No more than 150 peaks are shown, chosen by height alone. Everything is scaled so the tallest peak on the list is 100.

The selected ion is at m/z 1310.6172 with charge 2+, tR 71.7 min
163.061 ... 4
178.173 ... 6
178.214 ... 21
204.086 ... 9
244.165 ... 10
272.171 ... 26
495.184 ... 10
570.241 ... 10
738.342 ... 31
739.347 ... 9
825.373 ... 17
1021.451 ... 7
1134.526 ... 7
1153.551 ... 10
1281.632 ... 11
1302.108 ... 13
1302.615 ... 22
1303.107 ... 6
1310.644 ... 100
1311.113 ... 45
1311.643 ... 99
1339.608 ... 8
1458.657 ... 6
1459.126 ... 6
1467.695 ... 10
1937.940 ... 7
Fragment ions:
y2	244.17
y8	738.34
y9	825.37
y12	1153.55
y13	1339.61
y18	1937.94
b6	570.24
b10	1021.45
b11	1134.53
b12	1281.63
b13	1467.70
prec-NH3++	1302.11
int. PN(-nh3)GGGE	495.18
y8 13C	739.35
prec-NH3++ 13C	1302.62
prec-NH3++ 13C2	1303.11
Peptide call: FNGGGHINHSIFWTNLSPN(-nh3)GGGEPK - very low, 35%; alternatively none of these - moderate, 65%
Observed mass: 2619.220 Da

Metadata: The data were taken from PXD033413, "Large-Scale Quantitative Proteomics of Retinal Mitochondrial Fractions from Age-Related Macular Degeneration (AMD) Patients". Taxon: Homo sapiens. Sample details: material: retinal pigment epithelium, organelle-enriched fraction; clinical group: no AMD (Minnesota Grading System stage 1). Digestion enzyme: trypsin. Mass spectrometer used: Orbitrap Fusion Lumos.